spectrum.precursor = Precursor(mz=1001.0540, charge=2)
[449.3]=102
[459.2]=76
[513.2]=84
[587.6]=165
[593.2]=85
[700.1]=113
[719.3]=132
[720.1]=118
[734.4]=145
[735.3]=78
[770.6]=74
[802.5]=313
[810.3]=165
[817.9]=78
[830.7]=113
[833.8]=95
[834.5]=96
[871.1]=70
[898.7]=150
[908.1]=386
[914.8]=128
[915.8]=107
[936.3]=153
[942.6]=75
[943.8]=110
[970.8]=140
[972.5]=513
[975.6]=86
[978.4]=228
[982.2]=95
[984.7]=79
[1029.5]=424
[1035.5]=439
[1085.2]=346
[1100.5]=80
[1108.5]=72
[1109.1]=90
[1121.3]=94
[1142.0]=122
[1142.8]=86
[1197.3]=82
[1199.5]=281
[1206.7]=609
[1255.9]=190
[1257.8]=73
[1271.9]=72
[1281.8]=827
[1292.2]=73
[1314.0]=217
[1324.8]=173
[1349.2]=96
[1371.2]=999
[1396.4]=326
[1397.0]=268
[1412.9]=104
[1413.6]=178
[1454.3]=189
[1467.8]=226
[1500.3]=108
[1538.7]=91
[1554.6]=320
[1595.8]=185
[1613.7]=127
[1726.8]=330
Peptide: DAFLSADPVLGLDVSILQK
Chance of being right: 99%
Also possible: -
Mods: none | Calculated mass: 2000.0830 Da | Mass error: +5.2 ppm | Cleavages seen: 12 of 18 | Protein match: DUF1015 domain-containing protein (CLNEO_00460, A0A136WHE9) | Observed mass: 2000.093 Da | Residues the ladder does not order: D1-A2, A6-D7, G11-L12, D13-V14, S15-I16, Q18-K19
Peak annotations: 1281.8: y12 | 972.5: y9 | 1029.5: b10 | 908.1: y17²⁺ | 1085.2: y10 | 1726.8: b17 | 1554.6: y15 | 802.5: y7 | 1199.5: b12 | 1467.8: y14 | 1595.8: b16-H2O | 1413.6: b14 | 734.4: y14²⁺ | 1613.7: b16 | 834.5: y16²⁺ | 593.2: y11²⁺

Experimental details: The study covers Acetobacterium wieringae and Anaerotignum neopropionicum DSM 3847. The sample: strain: Acetobacterium wieringae strain JM + Anaerotignum neopropionicum DSM 3847; material: cell pellet; treatment: carbon monoxide with 20 mM acetate; medium: basal medium with 1 mM formate, 0.1 g/L yeast extract, 20 mM acetate, CO/N2/CO2 (50:30:20) headspace; time: day 15; extract: SDS lysate, in-gel trypsin digest; fraction: gel slice 2. Peptides were generated by digestion with trypsin. For these measurements the instrument was LTQ Orbitrap and fragmentation was done by CID. Fragments were measured at unit resolution, so match them within 0.5 m/z.